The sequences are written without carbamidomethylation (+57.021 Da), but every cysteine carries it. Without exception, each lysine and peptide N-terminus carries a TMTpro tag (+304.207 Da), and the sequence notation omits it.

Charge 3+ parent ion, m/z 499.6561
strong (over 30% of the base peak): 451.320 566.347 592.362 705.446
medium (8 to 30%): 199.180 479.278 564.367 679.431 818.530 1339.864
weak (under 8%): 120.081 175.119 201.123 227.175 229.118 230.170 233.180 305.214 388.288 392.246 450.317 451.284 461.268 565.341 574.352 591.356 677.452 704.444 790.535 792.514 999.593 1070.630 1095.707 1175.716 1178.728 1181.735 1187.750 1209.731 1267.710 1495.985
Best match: SSILLIDK [99%]
Error: -0.4 ppm; Share of listed intensity explained: 87%; Protein: Synaptopodin (Synpo, Q9Z327); Residues: 385-392; Order taken from the database: none
Fragment ions: 705.446: b4 | 592.362: b3 | 566.347: y2 | 451.320: y1 | 679.431: y3 | 818.530: b5 | 479.278: b2 | 564.367: a3 | 199.180: internal-IL-CO | 574.352: b3-H2O | 792.514: y4 | 677.452: a4 | 461.268: b2-H2O | 392.246: b1 | 305.214: whole tag | 790.535: a5 | 227.175: internal-IL | 201.123: internal-SI | 451.284: a2 | 229.118: internal-ID

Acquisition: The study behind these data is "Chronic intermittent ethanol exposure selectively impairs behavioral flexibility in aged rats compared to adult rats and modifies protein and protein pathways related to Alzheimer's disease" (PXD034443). The sample material stems from Rattus norvegicus. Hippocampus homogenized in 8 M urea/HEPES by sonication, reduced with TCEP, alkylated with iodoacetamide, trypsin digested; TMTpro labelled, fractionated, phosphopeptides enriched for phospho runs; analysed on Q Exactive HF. Recorded for this sample: material: hippocampus; time: young adult (8 weeks old at start); tmt mix: ethanol gavage and water gavage rats; fraction: 14. The digestion used trypsin. Recorded on Q Exactive HF.